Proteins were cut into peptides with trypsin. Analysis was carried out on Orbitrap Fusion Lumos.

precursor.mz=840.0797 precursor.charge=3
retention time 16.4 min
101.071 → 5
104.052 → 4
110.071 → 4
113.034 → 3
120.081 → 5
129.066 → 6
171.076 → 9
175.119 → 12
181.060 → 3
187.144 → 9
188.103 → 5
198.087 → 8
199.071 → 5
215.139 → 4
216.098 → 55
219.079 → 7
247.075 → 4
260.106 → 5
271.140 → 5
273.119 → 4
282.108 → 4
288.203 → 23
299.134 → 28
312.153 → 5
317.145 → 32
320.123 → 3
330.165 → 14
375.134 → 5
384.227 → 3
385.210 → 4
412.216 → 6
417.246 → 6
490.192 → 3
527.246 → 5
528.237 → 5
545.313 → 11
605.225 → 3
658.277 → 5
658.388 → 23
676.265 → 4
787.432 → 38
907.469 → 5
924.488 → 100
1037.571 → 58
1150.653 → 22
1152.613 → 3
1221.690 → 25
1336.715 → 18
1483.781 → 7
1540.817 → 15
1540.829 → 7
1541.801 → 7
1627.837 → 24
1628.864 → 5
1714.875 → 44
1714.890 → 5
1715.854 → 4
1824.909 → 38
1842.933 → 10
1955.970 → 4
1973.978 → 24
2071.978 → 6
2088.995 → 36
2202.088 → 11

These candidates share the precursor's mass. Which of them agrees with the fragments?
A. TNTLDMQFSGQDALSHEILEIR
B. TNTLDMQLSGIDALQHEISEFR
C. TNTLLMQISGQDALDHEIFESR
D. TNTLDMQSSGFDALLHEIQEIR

D fits best.

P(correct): 99%
Labelled peaks:
  101.071 immonium Q
  104.052 immonium M
  110.071 immonium H
  120.081 immonium F
  175.119 y1
  187.144 internal TL-CO
  188.103 a2
  198.087 b2-H2O
  199.071 b2-NH3
  215.139 internal TL
  216.098 b2
  219.079 internal DM-CO
  247.075 internal DM
  260.106 internal MQ
  288.203 y2
  299.134 b3-H2O
  312.153 internal TLD-H2O
  317.145 b3
  320.123 internal GFD
  330.165 internal TLD
  375.134 internal DMQ
  385.210 y6-H2O^2+
  412.216 b4-H2O
  417.246 y3
  527.246 b5-H2O
  528.237 b5-NH3
  658.277 b6-H2O
  658.388 y5
  787.432 y6
  907.469 y7-NH3
  924.488 y7
  1037.571 y8
  1150.653 y9
  1221.690 y10
  1336.715 y11
  1483.781 y12
  1540.817 y13
  1627.837 y14
  1714.875 y15
  1824.909 y16-H2O
  1842.933 y16
  1955.970 y17-H2O
  1973.978 y17
  2071.978 y18-NH3
  2088.995 y18
  2202.088 y19